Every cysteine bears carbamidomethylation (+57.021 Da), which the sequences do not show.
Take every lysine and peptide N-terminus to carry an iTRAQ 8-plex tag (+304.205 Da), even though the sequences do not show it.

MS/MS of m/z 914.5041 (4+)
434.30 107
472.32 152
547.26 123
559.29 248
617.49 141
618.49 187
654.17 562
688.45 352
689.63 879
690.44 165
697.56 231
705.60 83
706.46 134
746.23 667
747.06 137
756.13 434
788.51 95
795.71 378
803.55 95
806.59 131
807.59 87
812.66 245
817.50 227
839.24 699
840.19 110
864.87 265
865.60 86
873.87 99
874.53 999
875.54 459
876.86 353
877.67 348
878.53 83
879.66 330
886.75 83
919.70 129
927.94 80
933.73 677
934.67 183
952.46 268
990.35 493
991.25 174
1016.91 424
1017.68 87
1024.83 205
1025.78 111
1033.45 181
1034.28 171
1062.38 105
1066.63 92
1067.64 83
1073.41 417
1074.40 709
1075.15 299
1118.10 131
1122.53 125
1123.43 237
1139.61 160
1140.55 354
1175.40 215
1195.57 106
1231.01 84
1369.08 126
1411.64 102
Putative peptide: EIASTLM(+15.99)ESEVLEILSVLAKGEESPVTR
Chance of being right: 99%
Other contenders: n/a
Modified residues: oxidation on M7 | Formula: C145[13C]14H272N38[15N]2O54S | Error: -0.7 ppm | Explained intensity: 65% | Backbone bonds with an ion: 22 of 27 | Protein: Protein unc-45 homolog A (Unc45a, Q32PZ3) | Stretches of unproven order: S9-V11, P25-R28
Marked peaks: 434.30 -> b1+ | 472.32 -> y4+ | 547.26 -> b2+ | 559.29 -> y5+ | 618.49 -> b3+ | 654.17 -> y9++ | 688.45 -> y6+ | 689.63 -> y10++ | 705.60 -> b4+ | 746.23 -> y11++ | 788.51 -> b5-H2O+ | 795.71 -> y12++ | 806.59 -> b5+ | 807.59 -> b5+ 13C | 817.50 -> y7+ | 839.24 -> y13++ | 874.53 -> y8+ | 875.54 -> y8+ 13C | 919.70 -> b6+ | 933.73 -> b14++ | 952.46 -> y15++ | 990.35 -> b15++ | 1016.91 -> y16++ | 1024.83 -> b16-H2O++ | 1066.63 -> b7+ | 1073.41 -> y17++ | 1074.40 -> b17-H2O++ | 1139.61 -> b18++ | 1175.40 -> b19++ | 1195.57 -> b8+ | 1231.01 -> y20++ | 1369.08 -> y22++

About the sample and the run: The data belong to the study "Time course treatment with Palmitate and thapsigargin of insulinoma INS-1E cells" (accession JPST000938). The sample was sourced from Rattus rattus. The sample: material: INS-1E insulinoma cells; strain: INS-1E. Enzyme used for proteolysis: trypsin. The peptide ions were fragmented by CID; the mass spectrometer was LTQ Orbitrap Velos. The fragment scans are low resolution (about ±0.5 m/z).